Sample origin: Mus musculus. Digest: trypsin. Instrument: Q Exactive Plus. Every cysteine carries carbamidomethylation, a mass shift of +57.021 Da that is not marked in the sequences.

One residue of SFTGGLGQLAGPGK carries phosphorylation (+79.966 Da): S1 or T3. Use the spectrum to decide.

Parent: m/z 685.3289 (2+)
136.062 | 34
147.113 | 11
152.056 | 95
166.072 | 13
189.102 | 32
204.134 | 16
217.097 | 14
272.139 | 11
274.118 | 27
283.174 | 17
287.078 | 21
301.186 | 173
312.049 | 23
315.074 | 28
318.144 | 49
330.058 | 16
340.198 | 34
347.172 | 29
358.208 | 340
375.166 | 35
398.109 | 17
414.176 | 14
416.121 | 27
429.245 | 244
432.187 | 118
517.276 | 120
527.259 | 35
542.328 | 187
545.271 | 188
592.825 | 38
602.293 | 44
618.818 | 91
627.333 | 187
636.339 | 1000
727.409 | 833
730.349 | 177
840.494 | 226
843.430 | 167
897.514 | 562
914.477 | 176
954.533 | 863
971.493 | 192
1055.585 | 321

S1 is the modified position, so the peptide reads S[+79.9663]FTGGLGQLAGPGK. The assignment to S1 agrees with b2+ at 315.074 and y12+ at 1055.585, while the assignment to T3 does not.

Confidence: 99%
Marked peaks: 636.34: parent-H3PO4++ | 954.53: y11+ | 727.41: y8+ | 897.51: y10+ | 358.21: y4+ | 1055.59: y12+ | 429.25: y5+ | 840.49: y9+ | 971.49: b11-H3PO4+ | 545.27: b6-H3PO4+ | 542.33: y6+ | 730.35: b8-H3PO4+ | 914.48: b10-H3PO4+ | 301.19: y3+ | 843.43: b9-H3PO4+ | 432.19: b5-H3PO4+ | 318.14: b3-H3PO4+ | 602.29: b7-H3PO4+ | 592.83: y13-H2O++ | 375.17: b4-H3PO4+ | 340.20: y4-H2O+ | 315.07: b2+ | 416.12: b3+ | 287.08: a2+ | 283.17: y3-H2O+ | 398.11: b3-H2O+ | 204.13: y2+ | 217.10: b2-H3PO4+ | 147.11: y1+